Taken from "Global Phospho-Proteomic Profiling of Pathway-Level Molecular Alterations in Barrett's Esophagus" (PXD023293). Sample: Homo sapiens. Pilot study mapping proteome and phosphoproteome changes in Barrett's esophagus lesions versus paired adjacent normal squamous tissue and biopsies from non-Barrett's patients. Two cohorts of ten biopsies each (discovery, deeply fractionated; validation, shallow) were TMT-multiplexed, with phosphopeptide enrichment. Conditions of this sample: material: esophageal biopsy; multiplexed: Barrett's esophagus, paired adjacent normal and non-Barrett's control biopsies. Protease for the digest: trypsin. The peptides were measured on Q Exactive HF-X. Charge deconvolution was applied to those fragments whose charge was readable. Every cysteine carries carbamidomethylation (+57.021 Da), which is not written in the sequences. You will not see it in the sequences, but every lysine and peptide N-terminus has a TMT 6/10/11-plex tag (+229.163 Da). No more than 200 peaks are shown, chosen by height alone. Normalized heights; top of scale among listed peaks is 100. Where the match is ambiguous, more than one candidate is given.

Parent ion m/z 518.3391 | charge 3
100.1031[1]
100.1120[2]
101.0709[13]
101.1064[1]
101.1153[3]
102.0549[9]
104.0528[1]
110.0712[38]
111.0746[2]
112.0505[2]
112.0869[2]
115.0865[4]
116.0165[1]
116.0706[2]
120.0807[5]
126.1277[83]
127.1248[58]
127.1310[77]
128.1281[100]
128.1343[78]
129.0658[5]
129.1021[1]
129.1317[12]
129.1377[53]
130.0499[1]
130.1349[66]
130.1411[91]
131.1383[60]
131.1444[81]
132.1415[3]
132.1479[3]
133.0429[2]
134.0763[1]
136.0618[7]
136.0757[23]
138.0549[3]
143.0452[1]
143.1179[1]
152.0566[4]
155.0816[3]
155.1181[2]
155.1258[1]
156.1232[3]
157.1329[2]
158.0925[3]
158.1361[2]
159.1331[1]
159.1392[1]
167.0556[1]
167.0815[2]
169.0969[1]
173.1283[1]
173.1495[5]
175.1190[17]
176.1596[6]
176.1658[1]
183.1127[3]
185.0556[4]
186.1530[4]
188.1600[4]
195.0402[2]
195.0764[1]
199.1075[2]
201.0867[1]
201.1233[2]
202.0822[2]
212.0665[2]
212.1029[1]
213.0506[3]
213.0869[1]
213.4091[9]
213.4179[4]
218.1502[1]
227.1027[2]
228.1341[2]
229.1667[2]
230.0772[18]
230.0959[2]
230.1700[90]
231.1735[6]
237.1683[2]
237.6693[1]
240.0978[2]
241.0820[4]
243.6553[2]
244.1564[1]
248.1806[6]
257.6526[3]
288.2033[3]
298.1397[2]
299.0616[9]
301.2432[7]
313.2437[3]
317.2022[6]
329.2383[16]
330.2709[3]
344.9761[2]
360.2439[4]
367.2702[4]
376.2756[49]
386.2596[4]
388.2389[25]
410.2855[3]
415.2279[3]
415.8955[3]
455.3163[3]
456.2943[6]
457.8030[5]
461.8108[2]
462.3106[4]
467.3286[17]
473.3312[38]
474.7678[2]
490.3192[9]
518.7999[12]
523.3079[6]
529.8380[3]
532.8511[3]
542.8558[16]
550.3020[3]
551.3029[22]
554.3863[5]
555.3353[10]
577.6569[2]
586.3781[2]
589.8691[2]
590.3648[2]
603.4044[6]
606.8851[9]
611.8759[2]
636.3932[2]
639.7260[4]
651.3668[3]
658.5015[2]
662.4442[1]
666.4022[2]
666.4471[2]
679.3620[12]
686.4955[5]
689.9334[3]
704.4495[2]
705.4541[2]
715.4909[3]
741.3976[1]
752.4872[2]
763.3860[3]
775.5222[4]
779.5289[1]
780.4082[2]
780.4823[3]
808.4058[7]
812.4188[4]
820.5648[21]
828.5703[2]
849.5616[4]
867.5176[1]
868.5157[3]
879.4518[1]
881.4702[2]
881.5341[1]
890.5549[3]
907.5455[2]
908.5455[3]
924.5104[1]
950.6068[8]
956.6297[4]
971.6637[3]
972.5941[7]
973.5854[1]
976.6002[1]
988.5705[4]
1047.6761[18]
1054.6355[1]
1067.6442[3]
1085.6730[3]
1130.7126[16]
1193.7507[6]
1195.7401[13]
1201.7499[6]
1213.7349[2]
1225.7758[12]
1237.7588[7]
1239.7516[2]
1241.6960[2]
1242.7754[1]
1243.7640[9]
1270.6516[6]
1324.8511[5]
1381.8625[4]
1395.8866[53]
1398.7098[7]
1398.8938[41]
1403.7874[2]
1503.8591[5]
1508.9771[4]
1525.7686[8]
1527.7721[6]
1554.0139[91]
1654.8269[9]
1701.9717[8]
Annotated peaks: 128.1281 is reporter ion | 130.1411 is reporter ion | 230.1700 is whole tag | 126.1277 is reporter ion | 131.1444 is reporter ion | 128.1343 is reporter ion | 127.1310 is reporter ion | 130.1349 is reporter ion | 131.1383 is reporter ion | 127.1248 is reporter ion | 129.1377 is reporter ion | 376.2756 is y1 | 136.0757 is immonium Y | 329.2383 is b1 | 129.1317 is reporter ion | 490.3192 is y2 | 950.6068 is b4 | 301.2432 is a1 | 231.1735 is whole tag isotope | 603.4044 is y3 | 686.4955 is b2 | 849.5616 is b3 | 132.1415 is reporter ion isotope | 132.1479 is reporter ion isotope | 586.3781 is y3-NH3 | 704.4495 is y4 | 658.5015 is a2 | 867.5176 is y5
Matches:
  VKYTLNK	high, 90%
Modified residues: only the fixed ones; Theoretical neutral mass: 1551.9957 Da; Backbone bonds with an ion: 6 of 6; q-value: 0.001; Organism: Homo sapiens; Neutral mass: 1551.995 Da